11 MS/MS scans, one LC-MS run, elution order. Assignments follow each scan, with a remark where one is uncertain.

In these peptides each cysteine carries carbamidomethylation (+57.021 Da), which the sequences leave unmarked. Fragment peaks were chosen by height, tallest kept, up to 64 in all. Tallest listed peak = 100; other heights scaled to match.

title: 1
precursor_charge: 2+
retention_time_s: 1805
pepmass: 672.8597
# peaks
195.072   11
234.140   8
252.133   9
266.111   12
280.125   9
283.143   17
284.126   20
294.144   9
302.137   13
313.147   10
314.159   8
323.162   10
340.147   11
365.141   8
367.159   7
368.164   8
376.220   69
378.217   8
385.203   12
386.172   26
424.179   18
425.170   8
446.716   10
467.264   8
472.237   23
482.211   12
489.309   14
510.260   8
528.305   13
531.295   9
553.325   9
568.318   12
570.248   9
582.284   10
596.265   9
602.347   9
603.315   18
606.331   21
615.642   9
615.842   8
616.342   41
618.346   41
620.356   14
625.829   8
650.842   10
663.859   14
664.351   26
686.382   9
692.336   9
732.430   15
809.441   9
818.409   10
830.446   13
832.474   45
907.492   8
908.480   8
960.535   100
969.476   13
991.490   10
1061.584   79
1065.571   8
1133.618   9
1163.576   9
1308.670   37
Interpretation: N(deam)PATGATIEIAASK - 60%; or NPATGATIEIAASK at M+1 - 10%
Either deamidation, or the instrument picked a heavier isotope.
Marked peaks, taking the likeliest candidate:
m/z 266.111: b3-H2O
m/z 284.126: b3
m/z 367.159: b4-H2O
m/z 376.220: y4
m/z 424.179: b5-H2O
m/z 425.170: b5-NH3
m/z 489.309: y5
m/z 531.295: y11++
m/z 596.265: b7-H2O
m/z 606.331: y13-H2O++
m/z 618.346: y6
m/z 663.859: precursor-H2O++
m/z 664.351: precursor-NH3++
m/z 832.474: y8
m/z 960.535: y10
m/z 969.476: b10
m/z 1061.584: y11

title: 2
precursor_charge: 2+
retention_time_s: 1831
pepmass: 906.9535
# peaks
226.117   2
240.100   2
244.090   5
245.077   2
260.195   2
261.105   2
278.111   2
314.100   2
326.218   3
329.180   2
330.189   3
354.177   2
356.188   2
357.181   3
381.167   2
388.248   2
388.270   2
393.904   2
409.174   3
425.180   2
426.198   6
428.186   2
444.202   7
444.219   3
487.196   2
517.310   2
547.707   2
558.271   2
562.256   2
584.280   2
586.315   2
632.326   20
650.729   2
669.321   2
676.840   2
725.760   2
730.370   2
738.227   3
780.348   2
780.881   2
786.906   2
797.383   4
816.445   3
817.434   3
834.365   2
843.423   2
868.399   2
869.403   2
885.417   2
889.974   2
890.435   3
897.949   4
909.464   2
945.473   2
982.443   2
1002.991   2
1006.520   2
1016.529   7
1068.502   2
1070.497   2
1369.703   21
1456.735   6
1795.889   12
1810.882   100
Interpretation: QDISPQQAEALN(deam)EQLK - 75%; or QDISPQQAEALNEQ(deam)LK - 20%
Same sequence; the site is what is uncertain.
Marked peaks, taking the likeliest candidate:
m/z 244.090: b2
m/z 260.195: y2
m/z 329.180: a3
m/z 354.177: internal-PQQ
m/z 357.181: b3
m/z 388.248: y3
m/z 426.198: b4-H2O
m/z 444.202: b4
m/z 632.326: y5
m/z 669.321: b6
m/z 676.840: y12-NH3++
m/z 780.348: b7-NH3
m/z 797.383: b7
m/z 816.445: y7
m/z 868.399: b8
m/z 897.949: precursor-H2O++
m/z 945.473: y8
m/z 1016.529: y9
m/z 1068.502: b10
m/z 1369.703: y12
m/z 1456.735: y13

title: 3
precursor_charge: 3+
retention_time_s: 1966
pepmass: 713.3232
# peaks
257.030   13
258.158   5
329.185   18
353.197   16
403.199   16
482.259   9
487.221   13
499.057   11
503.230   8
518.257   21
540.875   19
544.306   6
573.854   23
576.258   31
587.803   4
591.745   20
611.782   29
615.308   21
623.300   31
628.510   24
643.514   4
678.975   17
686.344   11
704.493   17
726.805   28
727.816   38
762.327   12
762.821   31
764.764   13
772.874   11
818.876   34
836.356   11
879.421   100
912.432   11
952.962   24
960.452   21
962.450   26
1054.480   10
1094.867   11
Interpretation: DTWVLADDAPSNGN(deam)GHGSARP - 40%; or DTWVLADDAPSN(deam)GNGHGSARP - 35%
Same sequence; the site is what is uncertain.
Marked peaks, taking the likeliest candidate:
m/z 576.258: y12++
m/z 611.782: y13++
m/z 615.308: b5
m/z 686.344: b6
m/z 726.805: y15++
m/z 762.327: y16++
m/z 818.876: y17++
m/z 836.356: y9-NH3
m/z 1054.480: y11

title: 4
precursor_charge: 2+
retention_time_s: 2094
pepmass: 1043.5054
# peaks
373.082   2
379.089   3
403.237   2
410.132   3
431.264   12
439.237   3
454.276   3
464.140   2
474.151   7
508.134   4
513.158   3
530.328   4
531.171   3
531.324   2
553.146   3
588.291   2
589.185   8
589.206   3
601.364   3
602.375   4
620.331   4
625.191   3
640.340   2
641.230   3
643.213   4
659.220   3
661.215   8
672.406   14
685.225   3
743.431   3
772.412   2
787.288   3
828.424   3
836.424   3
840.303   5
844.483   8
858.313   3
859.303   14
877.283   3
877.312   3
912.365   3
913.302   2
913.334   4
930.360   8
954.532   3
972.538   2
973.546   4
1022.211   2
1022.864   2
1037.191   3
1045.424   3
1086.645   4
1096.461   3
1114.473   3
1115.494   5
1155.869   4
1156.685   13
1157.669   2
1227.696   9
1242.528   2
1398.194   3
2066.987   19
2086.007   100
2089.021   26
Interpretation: Q(deam)DNDDAQAAALQTAAAVGVQK - 55%; or QDNDDAQ(deam)AAALQTAAAVGVQK - 20%; or QDN(deam)DDAQAAALQTAAAVGVQK - 15%
Same sequence; the site is what is uncertain.
Marked peaks, taking the likeliest candidate:
m/z 431.264: y4
m/z 474.151: b4
m/z 530.328: y5
m/z 589.185: b5
m/z 601.364: y6
m/z 672.406: y7
m/z 743.431: y8
m/z 844.483: y9
m/z 859.303: b8
m/z 913.302: b9-NH3
m/z 930.360: b9
m/z 954.532: y10-H2O
m/z 972.538: y10
m/z 1096.461: b11-H2O
m/z 1114.473: b11
m/z 1156.685: y12
m/z 1227.696: y13
m/z 1242.528: b12
m/z 2086.007: precursor

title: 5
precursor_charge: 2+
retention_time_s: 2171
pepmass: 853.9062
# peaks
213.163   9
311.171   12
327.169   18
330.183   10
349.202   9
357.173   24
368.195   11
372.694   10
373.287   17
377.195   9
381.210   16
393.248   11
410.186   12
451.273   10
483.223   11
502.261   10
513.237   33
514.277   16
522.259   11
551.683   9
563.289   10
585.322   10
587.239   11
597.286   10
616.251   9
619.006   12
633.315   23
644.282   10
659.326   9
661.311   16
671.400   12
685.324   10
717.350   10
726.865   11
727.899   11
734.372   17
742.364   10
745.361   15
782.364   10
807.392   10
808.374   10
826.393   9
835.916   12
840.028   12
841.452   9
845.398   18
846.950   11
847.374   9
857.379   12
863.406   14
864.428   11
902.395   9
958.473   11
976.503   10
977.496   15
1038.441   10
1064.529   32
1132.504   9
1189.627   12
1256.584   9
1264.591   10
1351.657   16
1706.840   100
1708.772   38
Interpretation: EAGVSAQ(deam)SLETAANAMR - 80%
Marked peaks:
m/z 357.173: b4
m/z 377.195: y3
m/z 633.315: y6
m/z 644.282: b7
m/z 734.372: y7
m/z 745.361: y15-NH3++
m/z 826.393: b9-H2O
m/z 845.398: precursor-NH3++
m/z 863.406: y8
m/z 958.473: y9-H2O
m/z 976.503: y9

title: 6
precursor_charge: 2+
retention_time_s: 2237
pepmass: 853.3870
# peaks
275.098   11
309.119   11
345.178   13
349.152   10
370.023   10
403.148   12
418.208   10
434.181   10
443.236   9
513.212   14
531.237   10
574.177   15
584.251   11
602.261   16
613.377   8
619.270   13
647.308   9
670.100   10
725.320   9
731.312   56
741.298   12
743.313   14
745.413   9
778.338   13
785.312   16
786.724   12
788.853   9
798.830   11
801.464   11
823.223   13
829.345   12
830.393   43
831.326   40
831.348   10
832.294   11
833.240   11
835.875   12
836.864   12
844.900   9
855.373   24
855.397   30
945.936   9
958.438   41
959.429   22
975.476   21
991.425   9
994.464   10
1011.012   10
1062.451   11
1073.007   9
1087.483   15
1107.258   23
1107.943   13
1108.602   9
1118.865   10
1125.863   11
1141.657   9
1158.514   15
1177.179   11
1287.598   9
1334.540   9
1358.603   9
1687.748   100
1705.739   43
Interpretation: QYGAQAQ(deam)QVFDMYR - 70%; or QYGAQAQQ(deam)VFDMYR - 30%
Same sequence; the site is what is uncertain.
Marked peaks, taking the likeliest candidate:
m/z 275.098: b2-NH3
m/z 349.152: b3
m/z 584.251: y4
m/z 602.261: b6-NH3
m/z 731.312: y5
m/z 830.393: y6
m/z 958.438: y7
m/z 1087.483: y8
m/z 1158.514: y9

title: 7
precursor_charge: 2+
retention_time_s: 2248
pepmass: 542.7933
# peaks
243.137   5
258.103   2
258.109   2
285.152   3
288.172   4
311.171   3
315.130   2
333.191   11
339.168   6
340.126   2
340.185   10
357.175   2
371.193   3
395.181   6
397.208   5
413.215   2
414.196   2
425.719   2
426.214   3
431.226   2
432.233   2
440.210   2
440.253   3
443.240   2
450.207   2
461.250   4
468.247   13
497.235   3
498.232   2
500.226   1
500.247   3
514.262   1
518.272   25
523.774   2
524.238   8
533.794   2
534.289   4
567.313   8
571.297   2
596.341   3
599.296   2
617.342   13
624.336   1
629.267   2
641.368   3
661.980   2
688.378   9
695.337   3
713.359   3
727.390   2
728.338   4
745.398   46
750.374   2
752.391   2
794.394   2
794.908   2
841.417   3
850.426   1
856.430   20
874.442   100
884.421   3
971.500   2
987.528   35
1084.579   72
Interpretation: PIEGAVGQWK - 99%
Mods: none | Error: +0.7 ppm | Specificity: one end was not made by the enzyme | Order taken from the database: W9-K10
Marked peaks:
m/z 258.109: internal-EGA
m/z 333.191: y2
m/z 340.185: b3
m/z 357.175: internal-EGAV
m/z 371.193: internal-IEGA
m/z 397.208: b4
m/z 440.253: a5
m/z 443.240: y3-H2O
m/z 461.250: y3
m/z 468.247: b5
m/z 518.272: y4
m/z 533.794: precursor-H2O++
m/z 567.313: b6
m/z 596.341: a7
m/z 617.342: y5
m/z 624.336: b7
m/z 688.378: y6
m/z 745.398: y7
m/z 752.391: b8
m/z 856.430: y8-H2O
m/z 874.442: y8
m/z 987.528: y9
m/z 1084.579: precursor

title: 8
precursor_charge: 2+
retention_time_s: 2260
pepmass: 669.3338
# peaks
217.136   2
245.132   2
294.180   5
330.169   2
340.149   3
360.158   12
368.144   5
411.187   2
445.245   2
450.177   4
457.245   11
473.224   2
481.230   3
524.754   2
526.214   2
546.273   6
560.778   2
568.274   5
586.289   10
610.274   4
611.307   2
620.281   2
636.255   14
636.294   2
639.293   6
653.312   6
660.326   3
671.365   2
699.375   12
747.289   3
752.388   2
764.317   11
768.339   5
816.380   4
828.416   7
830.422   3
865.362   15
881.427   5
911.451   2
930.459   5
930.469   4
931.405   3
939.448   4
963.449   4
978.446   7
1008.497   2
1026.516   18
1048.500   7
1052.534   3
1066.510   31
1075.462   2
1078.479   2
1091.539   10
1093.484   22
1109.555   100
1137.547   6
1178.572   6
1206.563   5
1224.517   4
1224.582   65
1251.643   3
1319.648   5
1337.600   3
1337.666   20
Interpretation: IDT(-h2o)PTELEYFK - 80%; or IDTPT(-h2o)ELEYFK - 5%
Same sequence; the site is what is uncertain.
Marked peaks, taking the likeliest candidate:
m/z 294.180: y2
m/z 411.187: internal-T(-h2o)PTE
m/z 457.245: y3
m/z 473.224: internal-TELE
m/z 546.273: y9-H2O++
m/z 568.274: y4-H2O
m/z 586.289: y4
m/z 660.326: precursor-H2O++
m/z 699.375: y5
m/z 752.388: b7
m/z 828.416: y6
m/z 881.427: b8
m/z 911.451: y7-H2O
m/z 1008.497: y8-H2O
m/z 1026.516: y8
m/z 1091.539: y9-H2O
m/z 1109.555: y9
m/z 1206.563: y10-H2O
m/z 1224.582: y10
m/z 1337.666: precursor

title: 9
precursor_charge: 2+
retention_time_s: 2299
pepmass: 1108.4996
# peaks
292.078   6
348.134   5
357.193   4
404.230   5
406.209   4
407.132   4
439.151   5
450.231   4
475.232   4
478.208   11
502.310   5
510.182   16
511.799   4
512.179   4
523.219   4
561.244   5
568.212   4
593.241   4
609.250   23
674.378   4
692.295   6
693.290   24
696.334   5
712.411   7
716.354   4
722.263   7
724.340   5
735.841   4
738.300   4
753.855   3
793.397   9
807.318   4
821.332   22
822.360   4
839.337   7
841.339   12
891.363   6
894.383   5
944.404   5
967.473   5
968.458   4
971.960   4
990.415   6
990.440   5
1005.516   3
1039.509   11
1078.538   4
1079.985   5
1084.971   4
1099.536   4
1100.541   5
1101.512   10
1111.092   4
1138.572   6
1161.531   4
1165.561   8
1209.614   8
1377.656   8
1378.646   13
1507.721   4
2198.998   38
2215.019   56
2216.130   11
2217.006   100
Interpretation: MCFAVTEPN(deam)SGLDTSSLETR - 85%
Mods: deamidation on N9 | Error: +3.3 ppm | Order taken from the database: M1-C2, P8-N9, G11-D13, T14-R20
Marked peaks:
m/z 292.078: b2
m/z 439.151: b3
m/z 510.182: b4
m/z 609.250: b5
m/z 692.295: b6-H2O
m/z 753.855: y14++
m/z 793.397: y7
m/z 821.332: b7-H2O
m/z 839.337: b7
m/z 1078.538: y10
m/z 1165.561: y11
m/z 1377.656: y13

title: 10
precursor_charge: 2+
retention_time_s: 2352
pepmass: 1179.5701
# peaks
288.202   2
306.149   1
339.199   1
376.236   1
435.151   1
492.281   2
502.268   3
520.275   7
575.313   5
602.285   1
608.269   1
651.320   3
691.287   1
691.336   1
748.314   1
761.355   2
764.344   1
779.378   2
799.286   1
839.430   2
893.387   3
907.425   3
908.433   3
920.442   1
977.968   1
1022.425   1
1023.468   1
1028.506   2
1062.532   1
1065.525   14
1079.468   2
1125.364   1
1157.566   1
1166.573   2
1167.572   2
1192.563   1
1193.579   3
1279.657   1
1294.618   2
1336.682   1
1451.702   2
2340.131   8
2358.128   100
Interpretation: AYATLMQQN(deam)GLTPETYEASLR - 98%
Mods: deamidation on N9 | Error: +2.0 ppm | Order taken from the database: A1-Y2, T4-L5, P13-E14, T15-Y16, E17-S19, L20-R21
Marked peaks:
m/z 288.202: y2
m/z 306.149: b3
m/z 492.281: a5
m/z 502.268: b5-H2O
m/z 520.275: b5
m/z 575.313: y5
m/z 651.320: b6
m/z 761.355: b7-H2O
m/z 779.378: b7
m/z 839.430: y7
m/z 907.425: b8
m/z 908.433: b8 13C
m/z 1062.532: y19++
m/z 1065.525: y9
m/z 1079.468: b10
m/z 1166.573: y10
m/z 1167.572: y10 13C
m/z 1192.563: b11
m/z 1279.657: y11
m/z 1336.682: y12
m/z 1451.702: y13
m/z 2358.128: precursor

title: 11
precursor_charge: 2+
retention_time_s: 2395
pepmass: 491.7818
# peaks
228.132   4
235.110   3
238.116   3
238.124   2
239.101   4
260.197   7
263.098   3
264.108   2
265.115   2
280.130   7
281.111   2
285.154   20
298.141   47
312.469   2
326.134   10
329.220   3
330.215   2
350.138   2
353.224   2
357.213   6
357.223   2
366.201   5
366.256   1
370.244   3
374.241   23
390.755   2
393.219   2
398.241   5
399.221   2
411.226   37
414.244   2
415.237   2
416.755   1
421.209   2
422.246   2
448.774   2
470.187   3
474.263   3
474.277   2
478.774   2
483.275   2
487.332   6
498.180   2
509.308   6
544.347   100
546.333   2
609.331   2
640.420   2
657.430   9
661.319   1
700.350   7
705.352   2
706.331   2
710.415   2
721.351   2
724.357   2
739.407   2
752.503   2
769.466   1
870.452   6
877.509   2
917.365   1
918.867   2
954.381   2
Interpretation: D(-h2o)DLLGINLK - 45%; or DD(-h2o)LLGINLK - 45%
Same sequence; the site is what is uncertain.
Marked peaks, taking the likeliest candidate:
m/z 260.197: y2
m/z 285.154: internal-GIN
m/z 298.141: a3
m/z 326.134: b3
m/z 329.220: y6++
m/z 357.213: y3-NH3
m/z 374.241: y3
m/z 398.241: internal-LGIN
m/z 421.209: b4-H2O
m/z 483.275: precursor-NH3++
m/z 487.332: y4
m/z 544.347: y5
m/z 609.331: b6
m/z 657.430: y6
m/z 705.352: b7-H2O

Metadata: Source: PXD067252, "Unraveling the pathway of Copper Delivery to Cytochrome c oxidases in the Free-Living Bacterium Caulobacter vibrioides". Biological source: Caulobacter vibrioides NA1000. Sample details: strain: NA1000; material: whole cells. Digest: trypsin. Instrument: timsTOF Pro.